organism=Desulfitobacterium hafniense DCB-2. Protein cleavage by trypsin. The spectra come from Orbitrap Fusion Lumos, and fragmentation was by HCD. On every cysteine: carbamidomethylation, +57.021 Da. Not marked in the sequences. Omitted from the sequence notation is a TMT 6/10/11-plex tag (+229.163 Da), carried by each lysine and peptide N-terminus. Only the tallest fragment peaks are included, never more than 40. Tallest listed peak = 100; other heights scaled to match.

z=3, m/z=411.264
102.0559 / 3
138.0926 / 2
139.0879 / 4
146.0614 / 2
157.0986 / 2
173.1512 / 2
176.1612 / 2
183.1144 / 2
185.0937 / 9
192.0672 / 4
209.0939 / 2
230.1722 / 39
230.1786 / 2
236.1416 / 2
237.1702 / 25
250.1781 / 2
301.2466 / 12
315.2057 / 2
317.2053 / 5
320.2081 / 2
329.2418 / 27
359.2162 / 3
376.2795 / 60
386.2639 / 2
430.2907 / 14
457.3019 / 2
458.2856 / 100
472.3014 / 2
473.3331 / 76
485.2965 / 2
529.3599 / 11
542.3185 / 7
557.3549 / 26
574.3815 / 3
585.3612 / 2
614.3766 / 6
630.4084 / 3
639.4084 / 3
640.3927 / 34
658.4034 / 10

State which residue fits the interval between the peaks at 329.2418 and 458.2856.
The separation is 129.0438, consistent with glutamate (E) at residue mass 129.0426.

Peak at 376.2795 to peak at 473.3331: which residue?
gap=97.0536; residue=proline (P); residue mass=97.0528

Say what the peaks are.
y1 at 376.2795, y2 at 473.3331, y2++ at 237.1702, y3 at 574.3815, b1 at 329.2418, b2 at 458.2856, b3 at 557.3549, b4 at 658.4034, b4-H2O at 640.3927, a1 at 301.2466, a2 at 430.2907, a3 at 529.3599, a4 at 630.4084, imm E at 102.0559, whole tag at 230.1722

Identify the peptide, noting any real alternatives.
VEVTTPK
Conf.: firm
Competing matches: none in contention